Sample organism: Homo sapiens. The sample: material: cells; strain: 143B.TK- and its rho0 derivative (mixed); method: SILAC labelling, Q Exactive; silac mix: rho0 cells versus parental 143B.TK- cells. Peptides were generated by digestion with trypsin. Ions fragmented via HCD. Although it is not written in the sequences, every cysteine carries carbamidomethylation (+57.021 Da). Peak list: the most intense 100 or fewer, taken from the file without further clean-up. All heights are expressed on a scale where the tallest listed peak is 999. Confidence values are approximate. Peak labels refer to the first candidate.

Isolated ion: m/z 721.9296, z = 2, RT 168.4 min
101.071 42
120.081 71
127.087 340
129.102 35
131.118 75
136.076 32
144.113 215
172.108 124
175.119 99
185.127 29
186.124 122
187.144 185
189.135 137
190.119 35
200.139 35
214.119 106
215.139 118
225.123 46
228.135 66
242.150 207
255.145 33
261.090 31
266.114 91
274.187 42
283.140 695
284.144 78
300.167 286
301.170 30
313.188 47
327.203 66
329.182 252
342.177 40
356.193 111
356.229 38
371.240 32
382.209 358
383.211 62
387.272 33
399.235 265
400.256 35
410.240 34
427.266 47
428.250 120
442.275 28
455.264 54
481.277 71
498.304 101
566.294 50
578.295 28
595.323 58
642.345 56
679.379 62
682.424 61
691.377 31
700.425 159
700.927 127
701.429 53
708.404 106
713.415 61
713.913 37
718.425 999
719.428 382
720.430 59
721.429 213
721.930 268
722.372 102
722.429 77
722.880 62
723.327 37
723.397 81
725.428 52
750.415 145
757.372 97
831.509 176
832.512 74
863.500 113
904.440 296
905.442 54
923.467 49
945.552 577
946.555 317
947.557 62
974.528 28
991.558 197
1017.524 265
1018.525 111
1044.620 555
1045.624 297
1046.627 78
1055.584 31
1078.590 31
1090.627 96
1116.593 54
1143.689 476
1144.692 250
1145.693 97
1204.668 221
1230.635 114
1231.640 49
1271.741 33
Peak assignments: 175.119: y1 +R, 274.187: y2 +V, 387.272: y3 +I, 718.425: y6 +PSF, 831.509: y7 +I, 945.552: y8 +N, 1044.620: y9 +V, 1143.689: y10 +V, 1271.741: y11 +Q, 172.108: b1 +[Carbamyl]-K, 300.167: b2 +Q, 399.235: b3 +V, 498.304: b4 +V, 725.428: b6 +NI, 455.264: b8^2 +PS, 283.140: b2-17, 382.209: b3-17, 481.277: b4-17, 595.323: b5-17, 708.404: b6-17, 144.113: a1, 371.240: a3, 713.415: precursor-17^2, 721.930: precursor^2, 186.124: internal VN-28, 200.139: internal QV-28, 214.119: internal VN, 228.135: internal QV, 313.188: internal VVN, 327.203: internal QVV, 101.071: immonium Q, 120.081: immonium F, 284.144: b2-17 13C, 301.170: b2 13C, 383.211: b3-17 13C, 713.913: precursor-17^2 13C, 719.428: y6 13C, 720.430: y6 13C2, 722.429: precursor^2 13C, 832.512: y7 13C, 946.555: y8 13C, 947.557: y8 13C2, 1045.624: y9 13C, 1046.627: y9 13C2, 1144.692: y10 13C, 1145.693: y10 13C2
Assignment: [Carbamyl]-KQVVNIPSFIVR, very high, 99%
Modified residues: carbamylation on the N-terminus; Chemical formula: C66H111N19O17; Theoretical neutral mass: 1441.8405 Da; Explained intensity: 61%; Backbone bonds with an ion: 10 of 11; Taxon: Homo sapiens; Order not fixed by the main ion series: P7-S8